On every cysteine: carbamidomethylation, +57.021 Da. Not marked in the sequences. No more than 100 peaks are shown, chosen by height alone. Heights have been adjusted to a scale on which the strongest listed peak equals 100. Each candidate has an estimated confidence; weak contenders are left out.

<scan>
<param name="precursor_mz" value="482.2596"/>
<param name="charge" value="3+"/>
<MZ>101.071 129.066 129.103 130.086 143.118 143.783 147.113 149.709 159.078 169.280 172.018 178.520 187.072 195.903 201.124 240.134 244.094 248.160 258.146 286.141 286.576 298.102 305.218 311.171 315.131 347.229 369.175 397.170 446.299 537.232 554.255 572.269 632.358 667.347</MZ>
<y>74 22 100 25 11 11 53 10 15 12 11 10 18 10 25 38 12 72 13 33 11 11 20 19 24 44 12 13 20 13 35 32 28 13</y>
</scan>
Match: EKAQDLQDAVVTK (almost certain)
Modified residues: none; Chemical formula: C61H105N17O23; Calculated mass: 1443.7569 Da; Precursor mass error: +0.0 ppm; Backbone bonds with an ion: 7 of 12; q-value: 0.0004; Precursor neutral mass: 1443.757 Da; Residues whose order the peaks leave open: E1-K2, A3-D5, L6-Q7, D8-A9
Fragment matches: 129.103 = y1-H2O | 101.071 = imm Q | 248.160 = y2 | 147.113 = y1 | 347.229 = y3 | 240.134 = b2-H2O | 554.255 = b5-H2O | 286.141 = int. DAV | 572.269 = b5 | 632.358 = y6 | 130.086 = y1-NH3 | 201.124 = int. VT | 315.131 = int. AQD | 446.299 = y4 | 311.171 = b3-H2O | 187.072 = int. DA | 159.078 = int. DA-CO | 258.146 = b2 | 667.347 = b6-H2O | 244.094 = int. QD

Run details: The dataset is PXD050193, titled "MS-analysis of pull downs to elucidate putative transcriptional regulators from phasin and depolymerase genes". Sample origin: Cupriavidus necator H16. Sample details: strain: Re2058/pCB113 (derived from H16); material: promoter pull-down eluate from crude protein extract; medium: mineral salts medium with canola oil and urea; treatment: promoter DNA pull-down. Proteolysis: trypsin. Instrument = Q Exactive HF. The software merged each recognised isotope cluster into one peak at charge 1.